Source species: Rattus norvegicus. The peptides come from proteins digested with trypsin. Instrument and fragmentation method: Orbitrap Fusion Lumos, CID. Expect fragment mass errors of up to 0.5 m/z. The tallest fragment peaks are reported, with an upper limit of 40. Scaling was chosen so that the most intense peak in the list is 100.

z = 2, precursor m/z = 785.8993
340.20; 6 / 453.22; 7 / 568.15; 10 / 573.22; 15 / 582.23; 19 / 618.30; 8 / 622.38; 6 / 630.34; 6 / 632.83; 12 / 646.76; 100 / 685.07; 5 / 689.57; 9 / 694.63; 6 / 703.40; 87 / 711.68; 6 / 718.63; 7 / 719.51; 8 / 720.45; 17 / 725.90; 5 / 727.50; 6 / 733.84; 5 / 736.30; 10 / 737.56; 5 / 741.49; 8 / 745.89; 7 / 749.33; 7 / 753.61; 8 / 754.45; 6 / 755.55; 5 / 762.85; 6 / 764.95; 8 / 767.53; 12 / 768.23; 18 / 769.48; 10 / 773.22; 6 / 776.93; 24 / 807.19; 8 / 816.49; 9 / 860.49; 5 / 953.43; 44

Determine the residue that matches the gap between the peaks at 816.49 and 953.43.
They sit 136.94 apart, and that matches histidine (H) (residue mass 137.06).

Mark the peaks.
b9 2+ 646.76 | b10 2+ 703.40 | b6 953.43 | parent-H2O 2+ 776.93 | b8 2+ 582.23 | b3 573.22 | b5 816.49 | y5 618.30

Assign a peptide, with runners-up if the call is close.
(tmt)-LDDQDHPLEIF, 99%

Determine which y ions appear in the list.
y5.

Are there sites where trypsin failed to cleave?
No, none.